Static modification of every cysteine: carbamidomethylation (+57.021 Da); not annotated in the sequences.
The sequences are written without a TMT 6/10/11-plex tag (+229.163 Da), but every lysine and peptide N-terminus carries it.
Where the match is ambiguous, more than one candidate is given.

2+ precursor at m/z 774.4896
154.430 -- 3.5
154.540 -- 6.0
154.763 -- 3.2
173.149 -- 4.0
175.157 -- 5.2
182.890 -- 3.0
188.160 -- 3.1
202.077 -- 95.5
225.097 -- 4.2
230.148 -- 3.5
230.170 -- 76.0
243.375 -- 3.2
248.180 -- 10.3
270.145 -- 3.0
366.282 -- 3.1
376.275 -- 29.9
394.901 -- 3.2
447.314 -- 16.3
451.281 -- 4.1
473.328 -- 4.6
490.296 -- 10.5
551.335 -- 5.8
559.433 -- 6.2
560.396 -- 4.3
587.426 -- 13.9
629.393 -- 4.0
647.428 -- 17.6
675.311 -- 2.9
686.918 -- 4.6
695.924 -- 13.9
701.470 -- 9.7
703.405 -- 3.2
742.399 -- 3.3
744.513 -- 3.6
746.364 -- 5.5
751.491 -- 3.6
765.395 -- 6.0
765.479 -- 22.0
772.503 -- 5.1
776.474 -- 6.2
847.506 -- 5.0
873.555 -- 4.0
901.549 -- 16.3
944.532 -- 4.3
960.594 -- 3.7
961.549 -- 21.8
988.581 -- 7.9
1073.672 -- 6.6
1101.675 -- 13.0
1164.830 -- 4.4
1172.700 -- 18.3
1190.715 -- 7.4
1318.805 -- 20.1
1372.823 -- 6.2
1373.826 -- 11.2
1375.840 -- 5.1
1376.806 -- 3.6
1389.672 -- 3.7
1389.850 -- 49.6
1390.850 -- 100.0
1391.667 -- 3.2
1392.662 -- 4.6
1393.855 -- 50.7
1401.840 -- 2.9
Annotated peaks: tag ion at 230.170, y1 at 376.275, y2 at 447.314, b4^2+ at 451.281, b6^2+ at 551.335, a1 at 559.433, y3 at 560.396, b1 at 587.426, y4 at 647.428, b2 at 701.470, a3 at 744.513, precursor-18^2+ at 765.479, b3 at 772.503, y5 at 776.474, y6 at 847.506, a4 at 873.555, b4 at 901.549, y7-17 at 944.532, y7 at 961.549, b5 at 988.581, a6 at 1073.672, b6 at 1101.675, b7 at 1172.700
Peptide: KNAESLAK [99%]
Mods: only the fixed ones
Monoisotopic mass: 1546.9651 Da
Error: -0.3 ppm
Share of listed intensity explained: 39%
Bond coverage: 7 of 7
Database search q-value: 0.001
Protein: 2-succinyl-5-enolpyruvyl-6-hydroxy-3-cyclohexene-1-carboxylate synthase (menD, A0A411DP98)
Neutral mass: 1546.965 Da
Residues whose order the peaks leave open: none

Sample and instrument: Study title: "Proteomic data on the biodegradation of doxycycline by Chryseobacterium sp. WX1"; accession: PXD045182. The sample was taken from Chryseobacterium sp. P567. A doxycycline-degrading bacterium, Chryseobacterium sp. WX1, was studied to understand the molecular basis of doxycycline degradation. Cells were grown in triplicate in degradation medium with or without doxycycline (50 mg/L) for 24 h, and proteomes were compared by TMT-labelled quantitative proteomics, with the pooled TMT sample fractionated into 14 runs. Recorded for this sample: strain: WX1; material: cells; time: 24 h; medium: doxycycline degradation medium. The digest was prepared with trypsin. Fragment spectra were generated by HCD and measured on Orbitrap Exploris 480.